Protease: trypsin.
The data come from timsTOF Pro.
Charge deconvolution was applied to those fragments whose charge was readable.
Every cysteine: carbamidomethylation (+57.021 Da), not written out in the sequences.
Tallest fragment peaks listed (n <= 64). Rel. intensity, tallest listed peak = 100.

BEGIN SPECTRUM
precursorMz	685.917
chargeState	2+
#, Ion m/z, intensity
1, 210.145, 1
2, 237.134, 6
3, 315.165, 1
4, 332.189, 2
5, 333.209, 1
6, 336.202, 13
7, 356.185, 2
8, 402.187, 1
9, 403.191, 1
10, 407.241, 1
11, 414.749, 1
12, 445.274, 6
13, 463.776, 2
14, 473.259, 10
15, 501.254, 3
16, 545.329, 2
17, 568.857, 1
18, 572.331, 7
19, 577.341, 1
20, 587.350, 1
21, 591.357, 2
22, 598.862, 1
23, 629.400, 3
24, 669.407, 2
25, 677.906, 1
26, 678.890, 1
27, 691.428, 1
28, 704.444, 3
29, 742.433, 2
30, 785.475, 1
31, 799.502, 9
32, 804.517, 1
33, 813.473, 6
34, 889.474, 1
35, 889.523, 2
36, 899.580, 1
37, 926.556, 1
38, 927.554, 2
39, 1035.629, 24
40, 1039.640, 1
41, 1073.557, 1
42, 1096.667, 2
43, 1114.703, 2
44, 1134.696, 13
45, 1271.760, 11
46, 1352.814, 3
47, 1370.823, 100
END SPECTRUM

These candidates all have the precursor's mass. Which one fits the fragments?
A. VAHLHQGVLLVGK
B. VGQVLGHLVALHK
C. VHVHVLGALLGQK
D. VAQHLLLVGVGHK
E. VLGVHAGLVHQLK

Final answer: C, VHVHVLGALLGQK.

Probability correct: 0.99
Peak assignments: b2 = 237.13, y3-NH3 = 315.17, y3 = 332.19, b3 = 336.20, b8++ = 407.24, y4 = 445.27, b9++ = 463.78, b4 = 473.26, b5 = 572.33, y6 = 629.40, b7 = 742.43, a8 = 785.48, y8 = 799.50, b8 = 813.47, b9 = 926.56, y10 = 1035.63, b10 = 1039.64, b11 = 1096.67, y11 = 1134.70, y12 = 1271.76, p = 1370.82